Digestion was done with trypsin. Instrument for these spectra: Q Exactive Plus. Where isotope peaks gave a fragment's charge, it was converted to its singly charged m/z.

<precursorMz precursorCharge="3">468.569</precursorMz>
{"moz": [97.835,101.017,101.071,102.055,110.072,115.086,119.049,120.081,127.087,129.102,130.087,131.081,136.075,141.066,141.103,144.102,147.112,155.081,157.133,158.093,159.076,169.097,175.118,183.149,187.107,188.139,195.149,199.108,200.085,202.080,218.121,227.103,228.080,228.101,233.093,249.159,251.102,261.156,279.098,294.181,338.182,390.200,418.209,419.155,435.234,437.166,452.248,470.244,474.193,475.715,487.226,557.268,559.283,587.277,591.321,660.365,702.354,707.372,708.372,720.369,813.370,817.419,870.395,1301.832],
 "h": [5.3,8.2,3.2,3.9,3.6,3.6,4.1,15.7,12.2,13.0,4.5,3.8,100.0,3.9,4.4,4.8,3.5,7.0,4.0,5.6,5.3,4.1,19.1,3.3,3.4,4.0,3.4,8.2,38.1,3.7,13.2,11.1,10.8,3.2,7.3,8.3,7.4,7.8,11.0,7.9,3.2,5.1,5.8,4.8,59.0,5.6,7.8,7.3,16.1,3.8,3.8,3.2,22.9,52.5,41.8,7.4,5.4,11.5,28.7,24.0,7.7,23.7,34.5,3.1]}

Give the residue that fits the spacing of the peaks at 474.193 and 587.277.
The residue mass of leucine or isoleucine (L/I) is 113.084, which matches the gap of 113.084.

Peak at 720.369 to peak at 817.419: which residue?
The residue matching the gap of 97.050 is proline (P), residue mass 97.053.

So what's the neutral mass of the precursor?
1402.685 Da, where the mass equals 3 times (m/z − 1.00728).

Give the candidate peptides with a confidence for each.
DRDSLPEGVPYR, confident, 99%

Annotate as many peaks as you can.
{"y1": 175.118, "y2": 338.182, "y3": 435.234, "y3++": 218.121, "y5": 591.321, "y6": 720.369, "y7": 817.419, "b4": 474.193, "b5": 587.277, "b7": 813.370, "b8": 870.395, "y1-NH3": 158.093, "y3-NH3": 418.209, "y6-H2O": 702.354, "a5": 559.283, "internal PE-CO": 199.108, "internal PE": 227.103, "Imm-E": 102.055, "Imm-Y": 136.075}